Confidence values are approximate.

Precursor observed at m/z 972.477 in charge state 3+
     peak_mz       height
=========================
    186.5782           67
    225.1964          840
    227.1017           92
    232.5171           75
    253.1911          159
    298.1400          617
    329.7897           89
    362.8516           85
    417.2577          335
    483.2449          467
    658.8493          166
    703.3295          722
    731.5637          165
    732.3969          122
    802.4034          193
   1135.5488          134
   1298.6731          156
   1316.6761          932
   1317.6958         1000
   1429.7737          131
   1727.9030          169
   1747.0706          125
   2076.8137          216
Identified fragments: a2 225.1964; int(EP) 227.1017; b2 253.1911; int(EPA) 298.1400; y3 417.2577; b4 483.2449; y12^2 658.8493; b6 703.3295; y6 732.3969; b7 802.4034; y21^2 1135.5488; y12-H2O 1298.6731; y12 1316.6761; y13 1429.7737
Top hit: (+26.02)-LIDDYGVEEEPAELPEGTSLTVDNKR
Est. probability: 0.40
Neutral mass: 2914.409 Da

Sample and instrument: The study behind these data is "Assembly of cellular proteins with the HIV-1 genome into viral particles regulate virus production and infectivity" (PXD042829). The sample analysed here came from Homo sapiens. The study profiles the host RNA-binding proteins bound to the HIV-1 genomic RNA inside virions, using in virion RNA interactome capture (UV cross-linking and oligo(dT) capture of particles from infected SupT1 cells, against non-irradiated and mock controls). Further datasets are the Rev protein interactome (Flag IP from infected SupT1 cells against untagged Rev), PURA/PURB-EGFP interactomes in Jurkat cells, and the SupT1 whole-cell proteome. The sample: strain: Jurkat Flp-In T-REx; material: GFP-trap immunoprecipitate from cell lysate. Proteolysis: trypsin. The peptides were measured on Q Exactive. These are deconvoluted peaks, so an ion of higher charge, the precursor included, can appear at its 1+ m/z.